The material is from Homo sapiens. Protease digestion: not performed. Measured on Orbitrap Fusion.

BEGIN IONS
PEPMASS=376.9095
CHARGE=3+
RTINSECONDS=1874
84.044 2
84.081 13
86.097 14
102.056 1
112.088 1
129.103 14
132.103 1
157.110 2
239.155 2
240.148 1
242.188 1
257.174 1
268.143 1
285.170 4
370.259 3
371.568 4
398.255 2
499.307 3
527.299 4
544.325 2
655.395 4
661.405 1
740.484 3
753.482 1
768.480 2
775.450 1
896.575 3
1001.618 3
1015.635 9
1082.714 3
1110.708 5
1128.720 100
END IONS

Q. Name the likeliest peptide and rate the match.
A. RQLEKIKTI
ID confidence: 99%
Competing matches: none close

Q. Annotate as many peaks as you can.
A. 132.10 y1; 285.17 b2; 398.26 b3; 527.30 b4; 655.40 b5; 768.48 b6; 896.58 b7; 268.14 b2-17; 257.17 a2; 370.26 a3; 499.31 a4; 740.48 a6; 1128.72 precursor; 84.04 imm. E-18; 84.08 imm. K-17; 86.10 imm. L/I; 102.06 imm. E; 112.09 imm. R-17

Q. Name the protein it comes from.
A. Adenylate cyclase type 5 (ADCY5, O95622), residues 1117 to 1125; it is shared, with other genes numbering 1.